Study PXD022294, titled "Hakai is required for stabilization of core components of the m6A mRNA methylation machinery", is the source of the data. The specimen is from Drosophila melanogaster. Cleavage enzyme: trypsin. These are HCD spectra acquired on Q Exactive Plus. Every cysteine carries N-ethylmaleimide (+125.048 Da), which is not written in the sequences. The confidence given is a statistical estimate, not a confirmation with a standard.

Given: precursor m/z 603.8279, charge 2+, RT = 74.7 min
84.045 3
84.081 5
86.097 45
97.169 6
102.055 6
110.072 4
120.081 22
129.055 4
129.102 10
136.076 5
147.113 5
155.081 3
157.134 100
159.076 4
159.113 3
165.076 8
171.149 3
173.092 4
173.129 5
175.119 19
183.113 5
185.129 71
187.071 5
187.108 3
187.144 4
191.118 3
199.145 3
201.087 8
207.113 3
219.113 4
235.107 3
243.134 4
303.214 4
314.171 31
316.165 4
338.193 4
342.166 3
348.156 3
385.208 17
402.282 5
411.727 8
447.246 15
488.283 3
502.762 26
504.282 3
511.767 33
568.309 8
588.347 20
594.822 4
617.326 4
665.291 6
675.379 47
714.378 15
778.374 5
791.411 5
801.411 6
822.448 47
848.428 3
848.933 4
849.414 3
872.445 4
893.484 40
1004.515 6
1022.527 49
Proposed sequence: AIEAFSGEVKR
Match confidence: 0.99
Calculated mass: 1205.6404 Da; Precursor mass error: +0.7 ppm; Backbone bonds with an ion: 9 of 10; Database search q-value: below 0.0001; Neutral mass: 1205.641 Da
Fragment ions: {"immonium E-H2O": 84.05, "immonium K-NH3": 84.08, "immonium L/I": 86.10, "immonium E": 102.06, "immonium F": 120.08, "a2": 157.13, "internal-GE-CO": 159.08, "internal-EA-CO": 173.09, "y1": 175.12, "b2": 185.13, "internal-GE": 187.07, "internal-AF-CO": 191.12, "internal-EA": 201.09, "internal-FS-CO": 207.11, "internal-AF": 219.11, "internal-FS": 235.11, "internal-IE": 243.13, "y2": 303.21, "b3": 314.17, "y6 2+": 338.19, "internal-EAF": 348.16, "b4": 385.21, "y3": 402.28, "y7 2+": 411.73, "y8 2+": 447.25, "y9-H2O 2+": 502.76, "y9 2+": 511.77, "y10 2+": 568.31, "y5": 588.35, "parent-H2O 2+": 594.82, "y6": 675.38, "y7": 822.45, "y8": 893.48, "y9-H2O": 1004.52, "y9": 1022.53}